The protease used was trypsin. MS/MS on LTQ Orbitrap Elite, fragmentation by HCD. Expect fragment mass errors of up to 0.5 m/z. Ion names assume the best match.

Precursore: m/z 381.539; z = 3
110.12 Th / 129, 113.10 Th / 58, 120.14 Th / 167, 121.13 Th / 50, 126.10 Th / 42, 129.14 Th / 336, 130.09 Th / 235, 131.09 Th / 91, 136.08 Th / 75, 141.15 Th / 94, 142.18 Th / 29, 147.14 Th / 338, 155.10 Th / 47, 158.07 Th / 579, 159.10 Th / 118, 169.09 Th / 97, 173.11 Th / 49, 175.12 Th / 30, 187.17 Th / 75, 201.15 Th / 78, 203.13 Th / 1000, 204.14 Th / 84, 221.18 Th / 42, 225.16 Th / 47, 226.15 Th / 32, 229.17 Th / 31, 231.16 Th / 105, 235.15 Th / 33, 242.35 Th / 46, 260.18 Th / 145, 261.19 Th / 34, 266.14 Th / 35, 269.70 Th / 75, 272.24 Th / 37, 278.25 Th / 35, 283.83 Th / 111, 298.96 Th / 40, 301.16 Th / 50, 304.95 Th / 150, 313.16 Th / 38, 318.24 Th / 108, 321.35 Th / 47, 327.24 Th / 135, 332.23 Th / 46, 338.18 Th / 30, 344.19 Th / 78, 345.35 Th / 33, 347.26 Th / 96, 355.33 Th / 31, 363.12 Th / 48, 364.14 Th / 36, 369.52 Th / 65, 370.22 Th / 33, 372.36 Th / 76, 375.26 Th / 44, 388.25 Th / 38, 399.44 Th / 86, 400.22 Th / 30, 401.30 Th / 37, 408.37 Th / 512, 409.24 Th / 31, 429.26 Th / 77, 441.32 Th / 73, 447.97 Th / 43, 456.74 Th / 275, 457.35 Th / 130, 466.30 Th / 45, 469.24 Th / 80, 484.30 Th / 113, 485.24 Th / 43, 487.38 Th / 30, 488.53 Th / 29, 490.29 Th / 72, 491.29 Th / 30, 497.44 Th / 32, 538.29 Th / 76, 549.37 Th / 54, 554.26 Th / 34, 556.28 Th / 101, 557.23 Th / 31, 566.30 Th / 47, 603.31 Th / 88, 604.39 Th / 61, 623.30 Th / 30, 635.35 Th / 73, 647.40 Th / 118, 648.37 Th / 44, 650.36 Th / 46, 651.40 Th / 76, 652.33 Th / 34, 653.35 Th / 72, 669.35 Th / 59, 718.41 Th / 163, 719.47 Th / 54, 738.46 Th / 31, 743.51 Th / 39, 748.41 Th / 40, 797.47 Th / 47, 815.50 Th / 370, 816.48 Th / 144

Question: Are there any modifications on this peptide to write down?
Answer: No, none.

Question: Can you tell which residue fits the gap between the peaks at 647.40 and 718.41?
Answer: A gap of 71.01 fits alanine (A), residue mass 71.04.

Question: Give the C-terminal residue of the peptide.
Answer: The residue is lysine (K).

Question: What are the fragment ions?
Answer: y1+ at 147.14, y2+ at 260.18, y3+ at 347.26, y4+ at 484.30, y5+ at 647.40, y6+ at 718.41, y7+ at 815.50, y7++ at 408.37, y8++ at 456.74, y8+++ at 304.95, b2+ at 231.16, y1-H2O+ at 129.14, y4-H2O+ at 466.30, a2+ at 203.13, imm(H) at 110.12, imm(Y) at 136.08, y4+ isotope at 485.24, y5+ isotope at 648.37, y6+ isotope at 719.47, y7+ isotope at 816.48

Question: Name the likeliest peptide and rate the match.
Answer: MVPPAYHSIK
Assignment confidence: very strong
Other contenders: nothing close

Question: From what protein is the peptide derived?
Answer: Pirin domain protein (Ccel_2756, B8I7I9, Ruminiclostridium cellulolyticum), residues 127 to 136.

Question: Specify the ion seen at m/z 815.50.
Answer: The peak at m/z 815.50 belongs to y7+, i.e. the last 7 residues (PAYHSIK), charge 1+.